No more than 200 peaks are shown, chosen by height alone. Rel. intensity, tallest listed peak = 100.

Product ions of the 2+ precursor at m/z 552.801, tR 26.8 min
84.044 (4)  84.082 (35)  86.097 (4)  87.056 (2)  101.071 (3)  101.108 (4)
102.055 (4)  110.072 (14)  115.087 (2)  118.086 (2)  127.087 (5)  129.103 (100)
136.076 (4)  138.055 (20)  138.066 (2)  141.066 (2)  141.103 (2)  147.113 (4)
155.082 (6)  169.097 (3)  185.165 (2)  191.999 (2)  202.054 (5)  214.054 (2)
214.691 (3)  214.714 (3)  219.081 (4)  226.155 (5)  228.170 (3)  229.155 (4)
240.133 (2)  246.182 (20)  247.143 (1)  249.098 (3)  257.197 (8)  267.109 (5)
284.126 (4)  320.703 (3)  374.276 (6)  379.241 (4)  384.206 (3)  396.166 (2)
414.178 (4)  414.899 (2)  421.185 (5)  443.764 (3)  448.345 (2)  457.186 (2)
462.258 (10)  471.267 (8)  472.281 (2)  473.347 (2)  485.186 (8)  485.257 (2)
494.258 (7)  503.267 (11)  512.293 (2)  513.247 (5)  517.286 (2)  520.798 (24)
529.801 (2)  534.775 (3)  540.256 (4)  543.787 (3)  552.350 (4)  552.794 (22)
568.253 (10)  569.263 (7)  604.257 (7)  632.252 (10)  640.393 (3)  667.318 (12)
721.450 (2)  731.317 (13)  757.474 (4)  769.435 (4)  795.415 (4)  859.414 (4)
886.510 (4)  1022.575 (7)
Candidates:
1. AM[Oxidation]EHFVKKV (99%)
Chemical formula: C50H81N13O13S | Calculated monoisotopic mass: 1103.5798 Da | Backbone bonds with an ion: 8 of 8 | Species: Homo sapiens | Observed mass: 1103.587 Da
What each peak is: 84.044 is immonium E-H2O, 84.082 is immonium K-NH3, 101.108 is immonium K, 102.055 is immonium E, 110.072 is immonium H, 118.086 is y1, 155.082 is b2-CH4SO, 219.081 is b2, 228.170 is y2-H2O, 229.155 is y2-NH3, 246.182 is y2, 284.126 is b3-CH4SO, 374.276 is y3, 379.241 is y6^2+, 384.206 is int(HFV), 396.166 is int(EHF-H2O), 414.178 is int(EHF), 421.185 is b4-CH4SO, 443.764 is y7^2+, 457.186 is a4, 473.347 is y4, 485.186 is b4, 485.257 is b8-H2O^2+, 494.258 is b8^2+, 513.247 is int(EHFV), 517.286 is y8^2+, 520.798 is p-CH4SO^2+, 543.787 is p-H2O^2+, 568.253 is b5-CH4SO, 604.257 is a5, 632.252 is b5, 667.318 is b6-CH4SO, 731.317 is b6, 757.474 is y6, 795.415 is b7-CH4SO, 859.414 is b7, 886.510 is y7

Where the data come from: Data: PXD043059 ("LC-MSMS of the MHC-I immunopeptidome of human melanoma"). The sample analysed here came from Homo sapiens. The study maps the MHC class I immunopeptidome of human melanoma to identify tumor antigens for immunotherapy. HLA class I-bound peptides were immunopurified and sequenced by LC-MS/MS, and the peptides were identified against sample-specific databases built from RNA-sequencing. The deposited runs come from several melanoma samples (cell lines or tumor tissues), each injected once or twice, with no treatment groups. Sample conditions: extract: MHC class I immunoprecipitated peptides. The peptides were analyzed without enzymatic digestion. Note that the instrument was orbitrap.